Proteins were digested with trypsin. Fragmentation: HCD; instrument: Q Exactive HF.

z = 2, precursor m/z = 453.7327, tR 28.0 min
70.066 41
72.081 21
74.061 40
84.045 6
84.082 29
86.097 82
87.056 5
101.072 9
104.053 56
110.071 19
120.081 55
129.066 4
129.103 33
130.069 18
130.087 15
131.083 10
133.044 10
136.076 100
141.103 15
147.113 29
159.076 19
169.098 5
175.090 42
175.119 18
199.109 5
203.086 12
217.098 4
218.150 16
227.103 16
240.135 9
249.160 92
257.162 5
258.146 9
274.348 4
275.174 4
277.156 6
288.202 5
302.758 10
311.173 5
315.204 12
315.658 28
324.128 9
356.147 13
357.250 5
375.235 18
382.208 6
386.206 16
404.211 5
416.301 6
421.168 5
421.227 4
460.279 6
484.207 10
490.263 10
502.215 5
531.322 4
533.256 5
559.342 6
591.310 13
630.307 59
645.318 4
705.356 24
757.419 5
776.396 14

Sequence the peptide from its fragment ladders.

Precursor: m/z 453.7327; charge: 2+; neutral mass: 905.451 Da.

y ladder, starting at 19.018 for water plus a proton, read from the C-terminus:
y1 147.113: +128.095 = K
y2 275.174: +128.061 = Q
y3 404.211: +129.037 = E
y4 533.256: +129.045 = E
y5 630.307: +97.051 = P
Gap between the last y ion and the whole peptide (MH+): 276.15 = perhaps L/I + Y (order unknown)

The steps fix (276.15 Da)PEEQK, where a mass stands for residues that they leave open.

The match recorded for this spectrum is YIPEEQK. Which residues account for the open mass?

YI weighs 276.147, for the gap of 276.15.
The whole peptide comes to 905.449 Da, against 905.451 measured.

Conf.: 98%
Identified fragments: 147.113 [y1 +K]; 275.174 [y2 +Q]; 404.211 [y3 +E]; 533.256 [y4 +E]; 630.307 [y5 +P]; 315.658 [y5(2+)]; 277.156 [b2 +YI]; 129.103 [y1-H2O]; 130.087 [y1-NH3]; 257.162 [y2-H2O]; 258.146 [y2-NH3]; 386.206 [y3-H2O]; 249.160 [a2]; 199.109 [internal-PE-CO]; 227.103 [internal-PE]; 356.147 [internal-PEE]; 484.207 [internal-PEEQ]; 70.066 [P immonium]; 84.045 [E-H2O immonium]; 84.082 [K-NH3 immonium]; 86.097 [L/I immonium]; 101.072 [Q immonium]; 136.076 [Y immonium]
Probable co-eluting peptide: MANTDLSR, charge 2, m/z 454.22; its peaks: 175.119 [y1]; 203.086 [b2]; 375.235 [y3]; 490.263 [y4]; 591.310 [y5]; 705.356 [y6]